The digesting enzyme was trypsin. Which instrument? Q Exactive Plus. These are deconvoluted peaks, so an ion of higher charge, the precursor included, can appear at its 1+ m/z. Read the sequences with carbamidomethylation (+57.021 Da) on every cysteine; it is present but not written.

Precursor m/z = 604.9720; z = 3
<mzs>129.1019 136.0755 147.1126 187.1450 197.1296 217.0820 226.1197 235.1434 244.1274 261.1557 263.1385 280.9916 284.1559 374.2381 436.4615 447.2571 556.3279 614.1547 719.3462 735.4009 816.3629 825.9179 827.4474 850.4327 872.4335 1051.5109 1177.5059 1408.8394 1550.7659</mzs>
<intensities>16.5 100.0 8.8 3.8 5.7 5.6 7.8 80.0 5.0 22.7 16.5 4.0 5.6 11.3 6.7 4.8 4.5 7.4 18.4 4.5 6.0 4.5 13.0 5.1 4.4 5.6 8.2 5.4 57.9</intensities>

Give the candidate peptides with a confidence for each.
YVISENEKDFDVINK
Conf.: confident

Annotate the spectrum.
y1+ (147.1126) | y2+ (261.1557) | y3+ (374.2381) | y6+ (735.4009) | y7+ (850.4327) | y12++ (719.3462) | y13+ (1550.7659) | b2+ (263.1385) | y1-H2O+ (129.1019) | y2-NH3+ (244.1274) | a2+ (235.1434) | internal SE (217.0820) | imm. Y (136.0755)